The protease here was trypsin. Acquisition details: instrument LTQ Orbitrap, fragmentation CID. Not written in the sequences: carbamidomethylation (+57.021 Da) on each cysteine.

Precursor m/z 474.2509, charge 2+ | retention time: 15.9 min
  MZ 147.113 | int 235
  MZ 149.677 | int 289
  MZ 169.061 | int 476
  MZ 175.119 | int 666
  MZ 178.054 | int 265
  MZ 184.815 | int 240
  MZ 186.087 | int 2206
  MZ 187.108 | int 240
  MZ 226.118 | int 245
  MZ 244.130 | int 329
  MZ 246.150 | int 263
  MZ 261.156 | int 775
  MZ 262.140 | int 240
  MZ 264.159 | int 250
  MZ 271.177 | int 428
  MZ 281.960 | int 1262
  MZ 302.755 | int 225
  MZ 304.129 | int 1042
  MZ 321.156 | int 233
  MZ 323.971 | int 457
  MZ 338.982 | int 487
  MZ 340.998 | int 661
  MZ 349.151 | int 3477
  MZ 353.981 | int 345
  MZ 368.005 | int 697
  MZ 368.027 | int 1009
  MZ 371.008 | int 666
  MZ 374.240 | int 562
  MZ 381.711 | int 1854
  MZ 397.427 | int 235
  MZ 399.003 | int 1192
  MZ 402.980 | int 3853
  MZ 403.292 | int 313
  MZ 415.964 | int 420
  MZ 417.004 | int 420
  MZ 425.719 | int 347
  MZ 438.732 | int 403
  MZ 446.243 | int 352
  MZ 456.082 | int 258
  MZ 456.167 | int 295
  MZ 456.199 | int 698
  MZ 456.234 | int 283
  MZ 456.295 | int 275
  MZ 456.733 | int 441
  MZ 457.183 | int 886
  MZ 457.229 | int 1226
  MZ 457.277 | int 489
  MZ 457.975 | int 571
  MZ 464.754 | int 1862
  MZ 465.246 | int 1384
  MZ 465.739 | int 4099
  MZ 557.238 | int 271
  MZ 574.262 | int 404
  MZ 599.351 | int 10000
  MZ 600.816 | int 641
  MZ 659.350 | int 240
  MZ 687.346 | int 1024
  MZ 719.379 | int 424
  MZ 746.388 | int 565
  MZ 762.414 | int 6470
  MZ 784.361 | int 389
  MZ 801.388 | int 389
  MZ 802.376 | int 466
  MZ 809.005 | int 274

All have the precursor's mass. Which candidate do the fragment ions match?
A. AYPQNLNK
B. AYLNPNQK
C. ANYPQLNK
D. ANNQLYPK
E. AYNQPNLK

ANYPQLNK, choice C. Per candidate, the matched b and y ions number 7 for A, 3 for B, 12 for C, 6 for D and 7 for E.

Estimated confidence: very high, 99%
Ions assigned: 147.113 [y1], 261.156 [y2], 374.240 [y3], 599.351 [y5], 762.414 [y6], 381.711 [y6^2+], 438.732 [y7^2+], 186.087 [b2], 349.151 [b3], 574.262 [b5], 687.346 [b6], 801.388 [b7], 244.130 [y2-NH3], 169.061 [b2-NH3], 557.238 [b5-NH3], 784.361 [b7-NH3], 321.156 [a3], 659.350 [a6], 465.246 [p-H2O^2+], 465.739 [p-NH3^2+], 226.118 [internal-PQ]